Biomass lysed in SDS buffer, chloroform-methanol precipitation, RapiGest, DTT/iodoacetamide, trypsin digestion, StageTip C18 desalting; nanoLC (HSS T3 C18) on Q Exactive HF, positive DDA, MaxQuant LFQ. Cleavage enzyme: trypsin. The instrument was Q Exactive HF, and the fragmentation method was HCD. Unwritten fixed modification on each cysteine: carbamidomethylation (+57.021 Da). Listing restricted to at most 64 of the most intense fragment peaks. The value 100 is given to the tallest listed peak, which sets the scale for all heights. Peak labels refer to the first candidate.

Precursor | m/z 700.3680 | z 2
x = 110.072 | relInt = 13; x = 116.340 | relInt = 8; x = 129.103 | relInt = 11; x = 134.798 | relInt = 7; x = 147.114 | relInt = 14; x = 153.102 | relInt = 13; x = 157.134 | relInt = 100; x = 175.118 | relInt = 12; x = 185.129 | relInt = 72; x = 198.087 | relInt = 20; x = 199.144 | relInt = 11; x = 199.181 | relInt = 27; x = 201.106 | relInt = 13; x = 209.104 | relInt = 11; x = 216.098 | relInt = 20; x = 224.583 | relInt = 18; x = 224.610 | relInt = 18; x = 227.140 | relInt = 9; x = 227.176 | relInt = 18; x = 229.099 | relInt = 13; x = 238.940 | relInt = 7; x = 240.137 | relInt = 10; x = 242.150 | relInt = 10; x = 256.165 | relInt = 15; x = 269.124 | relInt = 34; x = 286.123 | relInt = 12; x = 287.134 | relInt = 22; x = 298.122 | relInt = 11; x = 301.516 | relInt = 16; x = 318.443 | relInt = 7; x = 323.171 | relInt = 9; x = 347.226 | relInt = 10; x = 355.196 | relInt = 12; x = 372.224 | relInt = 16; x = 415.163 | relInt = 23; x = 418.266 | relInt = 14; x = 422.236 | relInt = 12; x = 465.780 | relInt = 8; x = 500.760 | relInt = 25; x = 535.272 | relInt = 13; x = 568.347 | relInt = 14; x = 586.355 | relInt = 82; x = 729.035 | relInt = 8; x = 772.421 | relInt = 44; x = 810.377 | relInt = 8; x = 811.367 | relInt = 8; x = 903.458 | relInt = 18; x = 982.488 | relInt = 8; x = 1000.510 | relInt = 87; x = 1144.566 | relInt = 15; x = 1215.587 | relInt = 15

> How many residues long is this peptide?
15 residues.

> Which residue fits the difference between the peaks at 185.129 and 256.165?
They sit 71.036 apart, and that matches alanine (A) (residue mass 71.037).

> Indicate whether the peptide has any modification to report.
Modifications to report: none.

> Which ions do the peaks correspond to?
147.114 = y1 +K, 347.226 = y3 +TV, 418.266 = y4 +A, 586.355 = y6 +PA, 772.421 = y8 +GE, 903.458 = y9 +M, 1000.510 = y10 +P, 500.760 = y10^2+, 1144.566 = y12 +GS, 185.129 = b2 +AI, 256.165 = b3 +A, 129.103 = y1-H2O, 568.347 = y6-H2O, 535.272 = y11-H2O^2+, 157.134 = a2, 198.087 = internal AGS-H2O, 201.106 = internal PM-CO, 216.098 = internal AGS, 229.099 = internal PM, 242.150 = internal IAG, 286.123 = internal PMG, 415.163 = internal PMGE

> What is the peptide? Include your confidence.
AIAGSPMGEPAATVK (prob. 0.99)

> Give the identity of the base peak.
What appears at m/z 157.134 is a2, namely the first 2 residues (AI), charge 1+, minus CO.